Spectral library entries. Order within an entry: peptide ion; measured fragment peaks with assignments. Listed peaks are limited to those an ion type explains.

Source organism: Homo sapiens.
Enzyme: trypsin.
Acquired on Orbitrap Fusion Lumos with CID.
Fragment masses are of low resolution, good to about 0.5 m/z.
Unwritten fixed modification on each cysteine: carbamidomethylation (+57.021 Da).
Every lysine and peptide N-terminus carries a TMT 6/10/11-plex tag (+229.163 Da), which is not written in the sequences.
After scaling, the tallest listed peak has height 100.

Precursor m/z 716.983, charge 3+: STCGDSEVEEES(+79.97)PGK
265.6 | 23 = y3^2
300.3 | 16 = y4-H3PO4^2
364.8 | 11 = y5-H3PO4^2
376.3 | 33 = y1
413.8 | 20 = y5^2
433.3 | 43 = y2
474.7 | 25 = b7-H2O^2
478.2 | 16 = y6^2
483.6 | 11 = b7^2
493.8 | 10 = y7-H3PO4^2
524.3 | 13 = b8-H2O^2
530.3 | 100 = y3
533.3 | 36 = b8^2
542.7 | 30 = y7^2
592.3 | 11 = y8^2
597.7 | 31 = b9^2
651.6 | 27 = y10-H3PO4^2
653.4 | 9 = b10-H2O^2
662.2 | 39 = b10^2
697.3 | 82 = y4
726.9 | 11 = b11^2
728.3 | 22 = y5-H3PO4
761.3 | 59 = b12-H3PO4^2
826.2 | 15 = y5
838.3 | 14 = b14-H3PO4^2
857.4 | 23 = y6-H3PO4
887.3 | 12 = b14^2
966.3 | 76 = b7
1065.3 | 86 = b8
1194.5 | 64 = b9
1323.5 | 22 = b10
1452.6 | 11 = b11
Reliability: 99%

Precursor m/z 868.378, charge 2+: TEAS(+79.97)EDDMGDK
331.2 | 12 = b1
376.3 | 100 = y1
460.2 | 34 = b2
548.3 | 12 = y3
600.2 | 34 = b4-H3PO4
679.3 | 96 = y4
794.4 | 72 = y5
859.2 | 95 = precursor-H2O^2
909.5 | 14 = y6
942.4 | 18 = b6
959.3 | 68 = b7-H3PO4
1038.4 | 28 = y7
1057.4 | 35 = b7
1307.5 | 15 = y10-H3PO4
1360.4 | 17 = b10
Reliability: 99%